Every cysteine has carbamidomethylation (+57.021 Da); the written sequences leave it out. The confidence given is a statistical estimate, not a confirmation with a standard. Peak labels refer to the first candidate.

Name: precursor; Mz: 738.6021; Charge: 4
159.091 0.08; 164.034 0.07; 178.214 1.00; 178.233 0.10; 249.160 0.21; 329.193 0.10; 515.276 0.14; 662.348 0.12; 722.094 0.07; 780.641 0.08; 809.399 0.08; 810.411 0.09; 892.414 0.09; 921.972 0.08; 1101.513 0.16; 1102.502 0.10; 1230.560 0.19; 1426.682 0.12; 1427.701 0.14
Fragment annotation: y3+ +GPR at 329.193, y4+ +W at 515.276, y5+ +F at 662.348, y6+ +F at 809.399, y8+ +YE at 1101.513, y9+ +E at 1230.560, y11+ +PV at 1426.682, y20+++ at 892.414, a2+ at 249.160, immonium W at 159.091
Possible sequences:
1. YLDYRPVTDCK[GG]PVEYEFFWGPR | good, 90%
Calculated monoisotopic mass: 2950.3748 Da
Precursor error: +1.5 ppm
Share of listed intensity explained: 43%
Cleavages seen: 8 of 21
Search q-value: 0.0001
Protein's organism: Homo sapiens
Neutral mass: 2950.379 Da

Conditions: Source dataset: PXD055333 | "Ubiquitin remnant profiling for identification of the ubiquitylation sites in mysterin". Derived from Homo sapiens. Sample conditions: strain: HEK293T; material: cells; genotype: mysterin RING finger and RZ finger mutant (H4014N/H4509A) overexpression; extract: K-ε-GG ubiquitin remnant peptide enrichment. Enzyme: trypsin. Instrument used: Orbitrap Fusion Lumos. Fragmentation used: HCD.